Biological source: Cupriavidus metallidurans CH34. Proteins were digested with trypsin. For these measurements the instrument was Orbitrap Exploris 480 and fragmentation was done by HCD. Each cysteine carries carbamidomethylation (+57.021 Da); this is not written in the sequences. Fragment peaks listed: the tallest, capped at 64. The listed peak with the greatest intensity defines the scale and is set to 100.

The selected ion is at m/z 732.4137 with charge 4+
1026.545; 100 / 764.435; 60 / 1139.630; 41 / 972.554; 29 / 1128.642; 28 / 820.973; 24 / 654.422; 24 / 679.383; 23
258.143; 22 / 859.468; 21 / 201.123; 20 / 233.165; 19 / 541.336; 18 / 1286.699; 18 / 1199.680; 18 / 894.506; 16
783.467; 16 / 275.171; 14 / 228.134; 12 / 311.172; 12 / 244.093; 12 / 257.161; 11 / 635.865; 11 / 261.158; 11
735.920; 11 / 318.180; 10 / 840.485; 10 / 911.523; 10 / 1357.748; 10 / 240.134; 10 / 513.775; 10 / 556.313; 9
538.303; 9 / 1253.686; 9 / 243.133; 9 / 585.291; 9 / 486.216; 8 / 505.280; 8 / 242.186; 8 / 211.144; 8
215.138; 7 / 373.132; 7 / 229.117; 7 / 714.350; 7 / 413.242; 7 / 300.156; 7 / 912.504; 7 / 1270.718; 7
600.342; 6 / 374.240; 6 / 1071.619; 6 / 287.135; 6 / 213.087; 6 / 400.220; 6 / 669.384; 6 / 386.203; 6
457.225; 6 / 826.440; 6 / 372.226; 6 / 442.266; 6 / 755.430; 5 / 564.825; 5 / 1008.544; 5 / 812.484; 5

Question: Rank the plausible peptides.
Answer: KLAEVIEGADIFLGLSAAGVLKPEMVQK
Est. probability: 99%

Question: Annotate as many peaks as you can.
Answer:
1026.545: b10
764.435: y15^2+
1139.630: b11
972.554: y8
1128.642: y10
820.973: y16^2+
654.422: b6
679.383: y13^2+
258.143: y2-NH3
859.468: y7
201.123: internal LS
233.165: internal IF-CO
541.336: b5
1286.699: b12
1199.680: y11
894.506: y17^2+
783.467: b7
275.171: y2
228.134: internal VQ
244.093: internal GAD
257.161: y2-H2O
635.865: y12^2+
261.158: internal IF
735.920: y14^2+
318.180: internal FLG
840.485: b8
911.523: b9
1357.748: y13
513.775: b10^2+
556.313: y10-NH3^2+
1253.686: y12-NH3
243.133: internal IE
505.280: y4
242.186: b2
215.138: internal IE-CO
373.132: internal EGAD
229.117: internal EV
714.350: y6-NH3
413.242: internal LAEV
300.156: internal AEV
1270.718: y12
600.342: y11^2+
374.240: y3
1071.619: y9
287.135: internal SAAG
442.266: b4
755.430: y15-H2O^2+
564.825: y10^2+
812.484: a8